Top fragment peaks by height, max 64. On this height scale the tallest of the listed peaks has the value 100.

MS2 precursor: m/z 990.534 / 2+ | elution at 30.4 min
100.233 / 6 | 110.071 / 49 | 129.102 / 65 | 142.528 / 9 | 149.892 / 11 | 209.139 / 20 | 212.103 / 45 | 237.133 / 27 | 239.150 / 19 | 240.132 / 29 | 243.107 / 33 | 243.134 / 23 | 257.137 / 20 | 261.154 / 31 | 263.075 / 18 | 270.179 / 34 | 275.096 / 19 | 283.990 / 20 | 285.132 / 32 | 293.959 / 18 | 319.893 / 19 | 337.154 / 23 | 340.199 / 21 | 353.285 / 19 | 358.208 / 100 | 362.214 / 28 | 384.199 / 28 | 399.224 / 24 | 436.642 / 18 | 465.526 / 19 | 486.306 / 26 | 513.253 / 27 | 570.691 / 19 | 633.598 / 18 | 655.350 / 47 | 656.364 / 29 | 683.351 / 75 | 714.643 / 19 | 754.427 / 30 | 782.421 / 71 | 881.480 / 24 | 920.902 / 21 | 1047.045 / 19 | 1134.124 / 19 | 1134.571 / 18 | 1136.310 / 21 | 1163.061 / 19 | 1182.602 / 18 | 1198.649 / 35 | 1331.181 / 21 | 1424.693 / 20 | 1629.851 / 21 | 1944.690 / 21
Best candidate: GVIEFHVVGNSLNQKPNK
Confidence: probable
Other candidates: none
Mods: none
Chemical formula: C88H142N26O26
Calculated monoisotopic mass: 1979.0589 Da
Share of listed intensity explained: 40%
Cleavages seen: 8 of 17
Measured neutral mass: 1979.053 Da
Order not shown by the fragments: G1-I3, F5-H6, G9-Q14, N17-K18
Explained peaks:
y2: 261.154
y3: 358.208
y4: 486.306
y11: 1198.649
b3: 270.179
b4: 399.224
b6: 683.351
b7: 782.421
b8: 881.480
y3-H2O: 340.199
a2: 129.102
a7: 754.427
Imm-H: 110.071

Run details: Conditions of this sample: run type: standard. The technique used to fragment the peptides was HCD. These are synthetic peptides, not a digest.